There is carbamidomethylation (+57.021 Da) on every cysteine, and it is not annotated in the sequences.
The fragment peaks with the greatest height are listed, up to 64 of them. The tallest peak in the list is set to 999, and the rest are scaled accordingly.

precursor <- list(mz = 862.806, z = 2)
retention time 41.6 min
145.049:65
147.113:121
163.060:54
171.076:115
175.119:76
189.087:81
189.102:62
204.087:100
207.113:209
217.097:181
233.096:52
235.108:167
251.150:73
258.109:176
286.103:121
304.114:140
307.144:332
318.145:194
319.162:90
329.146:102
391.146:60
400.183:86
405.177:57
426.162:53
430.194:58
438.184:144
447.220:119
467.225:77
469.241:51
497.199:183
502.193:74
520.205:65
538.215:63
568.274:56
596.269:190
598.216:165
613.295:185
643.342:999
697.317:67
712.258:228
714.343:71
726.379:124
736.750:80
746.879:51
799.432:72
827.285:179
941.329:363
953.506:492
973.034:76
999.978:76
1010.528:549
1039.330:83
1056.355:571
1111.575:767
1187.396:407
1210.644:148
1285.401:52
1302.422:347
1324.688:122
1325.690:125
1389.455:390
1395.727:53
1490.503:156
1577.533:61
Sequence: FSTSDMDNDNCMCK
Match probability: 0.99
Chemical formula: C65H101N19O28S4 | Explained intensity: 47% | Bonds covered: 13 of 13 | Observed mass: 1723.597 Da | Residues whose order the peaks leave open: none
Assignments: {"y1": 147.113, "int ST-H2O": 171.076, "int ST": 189.087, "a2": 207.113, "b2-H2O": 217.097, "b2": 235.108, "int TSD-H2O": 286.103, "int TSD": 304.114, "y2": 307.144, "b3-H2O": 318.145, "int STSD": 391.146, "b4-H2O": 405.177, "y3": 438.184, "b5-H2O": 520.205, "b5": 538.215, "y4": 598.216, "y5": 712.258, "y12-H2O^2+": 736.750, "y6": 827.285, "y7": 941.329, "y8-NH3": 1039.330, "y8": 1056.355, "y9": 1187.396, "y10-NH3": 1285.401, "y10": 1302.422, "y11": 1389.455, "y12": 1490.503, "y13": 1577.533}

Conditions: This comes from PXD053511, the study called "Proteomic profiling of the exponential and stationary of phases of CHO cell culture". Biological source: Cricetulus griseus. A non-antibody-producing CHO-K1GS cell line was grown in shake flasks to compare the proteome of exponential and stationary growth phases. Cells were harvested at 96 h (exponential, n = 4 flasks) and at 168 h (stationary, n = 4 flasks) after seeding. Digestion: trypsin. The instrument was Orbitrap Eclipse, and the fragmentation method was HCD.